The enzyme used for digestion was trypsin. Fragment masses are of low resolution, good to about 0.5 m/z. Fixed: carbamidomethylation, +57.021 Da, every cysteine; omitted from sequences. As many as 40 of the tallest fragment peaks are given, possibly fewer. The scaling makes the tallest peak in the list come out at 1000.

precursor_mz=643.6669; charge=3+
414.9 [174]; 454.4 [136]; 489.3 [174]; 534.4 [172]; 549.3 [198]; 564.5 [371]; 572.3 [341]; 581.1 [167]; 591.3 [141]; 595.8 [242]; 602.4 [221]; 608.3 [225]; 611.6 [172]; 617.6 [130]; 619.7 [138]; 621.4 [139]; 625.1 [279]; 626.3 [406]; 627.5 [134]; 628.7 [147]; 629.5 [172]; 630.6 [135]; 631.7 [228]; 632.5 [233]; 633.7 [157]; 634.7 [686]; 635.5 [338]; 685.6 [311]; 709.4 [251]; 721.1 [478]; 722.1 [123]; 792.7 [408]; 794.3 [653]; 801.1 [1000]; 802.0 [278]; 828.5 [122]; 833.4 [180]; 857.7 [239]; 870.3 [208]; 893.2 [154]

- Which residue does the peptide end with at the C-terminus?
  R (arginine).

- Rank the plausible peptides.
  GSALCALEGKNPELGKER
Probability correct: 99%
Runners-up: -

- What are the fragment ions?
  801.1 y14 2+
721.1 y13 2+ or b14 2+
564.5 y10 2+
572.3 y15 3+
685.6 y12 2+
857.7 y15 2+
602.4 y5
414.9 y7 2+
489.3 y4 or b5
893.2 y16 2+
628.7 y11 2+
828.5 y7